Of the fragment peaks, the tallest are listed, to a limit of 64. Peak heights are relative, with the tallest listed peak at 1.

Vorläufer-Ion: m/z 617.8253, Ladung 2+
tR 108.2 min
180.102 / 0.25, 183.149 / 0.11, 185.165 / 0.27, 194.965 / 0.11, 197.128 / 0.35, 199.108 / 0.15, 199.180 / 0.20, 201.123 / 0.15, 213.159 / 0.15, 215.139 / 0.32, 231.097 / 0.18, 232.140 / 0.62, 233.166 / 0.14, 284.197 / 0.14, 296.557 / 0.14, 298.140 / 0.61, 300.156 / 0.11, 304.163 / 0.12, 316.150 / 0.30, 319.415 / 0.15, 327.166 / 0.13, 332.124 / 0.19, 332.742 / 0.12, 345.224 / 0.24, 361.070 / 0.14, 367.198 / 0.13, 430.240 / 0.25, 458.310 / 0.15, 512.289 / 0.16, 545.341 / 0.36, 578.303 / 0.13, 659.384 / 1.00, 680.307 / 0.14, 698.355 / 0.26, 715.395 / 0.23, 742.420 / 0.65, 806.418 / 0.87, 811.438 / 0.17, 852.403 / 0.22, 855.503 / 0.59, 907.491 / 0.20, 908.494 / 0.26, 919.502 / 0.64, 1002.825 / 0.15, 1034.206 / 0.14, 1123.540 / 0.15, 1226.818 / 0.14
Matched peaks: 232.140 y2, 284.197 int(IIG), 298.140 b3-H2O, 316.150 b3, 345.224 y3, 458.310 y4, 545.341 y5, 659.384 y6, 742.420 y7-CH4SO, 806.418 y7, 855.503 y8-CH4SO, 919.502 y8
Best hit: DSIIM[Oxidation]NSIIGR [very high]
Molecular formula: C51H91N15O18S; Monoisotopic mass: 1233.6387 Da; Matched intensity: 50%; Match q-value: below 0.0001; Neutral mass: 1233.636 Da; Order taken from the database: D1-I3, G10-R11

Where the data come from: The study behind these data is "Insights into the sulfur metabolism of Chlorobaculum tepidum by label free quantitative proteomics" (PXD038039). organism=Chlorobaculum tepidum TLS. Experimental condition: material: whole cell lysate; time: 40 hours post incubation. The peptides come from proteins digested with trypsin. Fragmentation by HCD.